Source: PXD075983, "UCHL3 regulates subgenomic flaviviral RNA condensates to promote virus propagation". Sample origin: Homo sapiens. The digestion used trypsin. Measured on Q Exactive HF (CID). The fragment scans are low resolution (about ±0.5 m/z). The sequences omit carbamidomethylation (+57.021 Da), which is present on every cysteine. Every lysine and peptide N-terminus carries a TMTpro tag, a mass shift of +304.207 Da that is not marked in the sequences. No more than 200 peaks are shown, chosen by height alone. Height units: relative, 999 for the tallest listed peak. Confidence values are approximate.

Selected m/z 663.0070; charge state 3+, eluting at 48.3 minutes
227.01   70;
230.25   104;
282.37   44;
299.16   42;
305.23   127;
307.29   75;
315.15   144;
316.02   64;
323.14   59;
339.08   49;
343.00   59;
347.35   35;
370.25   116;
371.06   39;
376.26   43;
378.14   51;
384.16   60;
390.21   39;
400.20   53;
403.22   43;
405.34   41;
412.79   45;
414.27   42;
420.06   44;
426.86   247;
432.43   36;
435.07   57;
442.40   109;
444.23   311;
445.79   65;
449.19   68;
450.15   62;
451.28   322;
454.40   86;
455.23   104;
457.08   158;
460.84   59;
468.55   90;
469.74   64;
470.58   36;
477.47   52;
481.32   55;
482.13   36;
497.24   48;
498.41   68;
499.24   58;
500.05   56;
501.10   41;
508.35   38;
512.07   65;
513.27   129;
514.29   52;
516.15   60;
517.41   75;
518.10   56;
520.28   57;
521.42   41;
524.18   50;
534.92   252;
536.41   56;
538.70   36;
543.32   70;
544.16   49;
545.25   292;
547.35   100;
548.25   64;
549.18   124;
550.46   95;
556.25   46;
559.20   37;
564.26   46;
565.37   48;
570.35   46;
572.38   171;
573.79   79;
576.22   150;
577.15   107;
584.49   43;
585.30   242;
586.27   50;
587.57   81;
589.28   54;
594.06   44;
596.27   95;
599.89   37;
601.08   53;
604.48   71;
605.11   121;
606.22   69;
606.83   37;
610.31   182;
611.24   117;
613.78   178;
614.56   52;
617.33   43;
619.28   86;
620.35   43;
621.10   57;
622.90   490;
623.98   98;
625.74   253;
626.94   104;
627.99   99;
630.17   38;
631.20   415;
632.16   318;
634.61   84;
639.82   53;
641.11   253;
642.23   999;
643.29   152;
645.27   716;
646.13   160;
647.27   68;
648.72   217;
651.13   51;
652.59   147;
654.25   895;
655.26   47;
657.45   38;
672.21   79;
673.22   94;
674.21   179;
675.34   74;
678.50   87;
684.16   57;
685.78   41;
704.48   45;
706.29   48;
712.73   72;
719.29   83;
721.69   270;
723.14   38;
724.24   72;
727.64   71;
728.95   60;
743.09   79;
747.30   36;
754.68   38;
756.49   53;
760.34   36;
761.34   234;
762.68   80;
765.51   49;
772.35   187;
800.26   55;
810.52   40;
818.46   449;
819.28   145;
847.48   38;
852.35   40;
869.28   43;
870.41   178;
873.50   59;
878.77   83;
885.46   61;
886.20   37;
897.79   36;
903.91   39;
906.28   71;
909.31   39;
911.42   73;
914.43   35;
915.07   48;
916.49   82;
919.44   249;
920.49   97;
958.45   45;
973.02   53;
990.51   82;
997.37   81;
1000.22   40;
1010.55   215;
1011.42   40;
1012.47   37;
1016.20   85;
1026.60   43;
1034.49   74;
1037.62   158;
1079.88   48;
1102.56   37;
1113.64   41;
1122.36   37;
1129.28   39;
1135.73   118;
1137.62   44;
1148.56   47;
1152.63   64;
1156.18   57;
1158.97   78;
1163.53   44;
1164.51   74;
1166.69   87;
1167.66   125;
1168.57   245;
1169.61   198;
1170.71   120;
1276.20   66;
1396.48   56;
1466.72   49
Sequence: HAEPLTDTGSETPTAR
Certainty: near certain, 99%
Mass error: +0.6 ppm; Bond coverage: 11 of 15; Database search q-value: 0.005; Protein match: Glutamate-rich protein 1 (ERICH1, Q86X53); Location: 51-66; Observed mass: 1985.999 Da
Ions assigned: {"370.25": "b4++", "414.27": "a1", "426.86": "b5++", "444.23": "y4", "451.28": "y9-H2O++", "513.27": "b2", "514.29": "b2 isotope", "534.92": "b7++", "545.25": "y5", "585.30": "b8++", "613.78": "b9++", "642.23": "b3", "643.29": "b3 isotope", "673.22": "y13++", "674.21": "y6", "675.34": "y6 isotope", "721.69": "b11++", "761.34": "y7", "772.35": "b12++", "818.46": "y8", "819.28": "y8 isotope", "919.44": "y9", "920.49": "y9 isotope", "1034.49": "y10"}